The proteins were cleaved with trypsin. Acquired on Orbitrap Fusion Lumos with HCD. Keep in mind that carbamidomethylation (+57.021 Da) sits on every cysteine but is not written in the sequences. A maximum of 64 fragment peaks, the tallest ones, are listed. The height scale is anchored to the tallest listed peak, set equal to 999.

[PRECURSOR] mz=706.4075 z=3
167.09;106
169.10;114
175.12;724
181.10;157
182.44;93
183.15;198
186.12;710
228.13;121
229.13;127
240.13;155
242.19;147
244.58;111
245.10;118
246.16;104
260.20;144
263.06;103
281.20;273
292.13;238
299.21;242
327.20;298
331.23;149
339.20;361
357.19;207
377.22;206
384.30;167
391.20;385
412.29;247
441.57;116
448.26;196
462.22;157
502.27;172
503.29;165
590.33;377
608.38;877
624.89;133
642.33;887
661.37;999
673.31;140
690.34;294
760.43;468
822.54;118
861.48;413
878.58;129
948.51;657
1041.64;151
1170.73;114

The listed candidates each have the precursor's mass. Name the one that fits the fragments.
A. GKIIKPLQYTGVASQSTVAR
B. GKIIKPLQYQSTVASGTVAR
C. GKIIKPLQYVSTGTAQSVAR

GKIIKPLQYQSTVASGTVAR, listed as B. A count of matched b and y ions gives 8 for A, 13 for B and 7 for C.

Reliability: 0.99
Fragment ions: y7 (661.37), y1 (175.12), b2 (186.12), y10 (948.51), y8 (760.43), y9 (861.48), y6 (590.33), PLQ internal (339.20), b3-H2O (281.20), b4 (412.29), b3 (299.21), QY internal (292.13), PLQY internal (502.27), a4 (384.30), y5 (503.29), b9 (1041.64), KI internal (242.19), b8 (878.58), y2-NH3 (229.13), b2-NH3 (169.10), y2 (246.16)